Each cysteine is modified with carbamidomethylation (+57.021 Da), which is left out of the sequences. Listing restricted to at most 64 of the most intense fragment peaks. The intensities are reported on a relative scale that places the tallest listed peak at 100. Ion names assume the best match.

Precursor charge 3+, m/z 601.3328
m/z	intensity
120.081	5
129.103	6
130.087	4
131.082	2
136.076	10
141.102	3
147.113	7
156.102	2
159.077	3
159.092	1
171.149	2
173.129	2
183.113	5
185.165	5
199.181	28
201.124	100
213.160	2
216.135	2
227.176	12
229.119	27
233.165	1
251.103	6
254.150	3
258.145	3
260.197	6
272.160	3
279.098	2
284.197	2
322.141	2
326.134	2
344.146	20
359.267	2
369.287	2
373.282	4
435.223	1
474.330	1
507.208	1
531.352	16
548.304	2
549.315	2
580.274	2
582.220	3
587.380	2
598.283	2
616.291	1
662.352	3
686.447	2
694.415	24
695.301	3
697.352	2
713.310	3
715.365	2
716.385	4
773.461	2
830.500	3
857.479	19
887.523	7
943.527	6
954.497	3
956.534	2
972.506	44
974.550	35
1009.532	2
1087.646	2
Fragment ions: 147.113 y1; 662.352 y6; 943.527 y9; 716.385 y13++; 159.077 b2; 258.145 b3; 129.103 y1-H2O; 130.087 y1-NH3; 131.082 a2; 120.081 F immonium; 159.092 W immonium
Peptide: SAVISWSKPLAPVDGFK, probability 90%
Modifications: none | Formula: C85H132N20O23 | Error: -0.5 ppm | Matched intensity: 9% | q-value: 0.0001 | Source protein: Tenascin isoform X1 (tnca, A0AB32TRK9) | Protein positions: 786-802 | Species: Danio rerio | Measured neutral mass: 1800.977 Da

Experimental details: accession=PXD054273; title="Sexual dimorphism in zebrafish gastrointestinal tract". Material from Danio rerio was analysed. The sample: material: gastrointestinal tract. Protease: trypsin. Fragmentation was carried out by HCD, with Q Exactive HF as the instrument.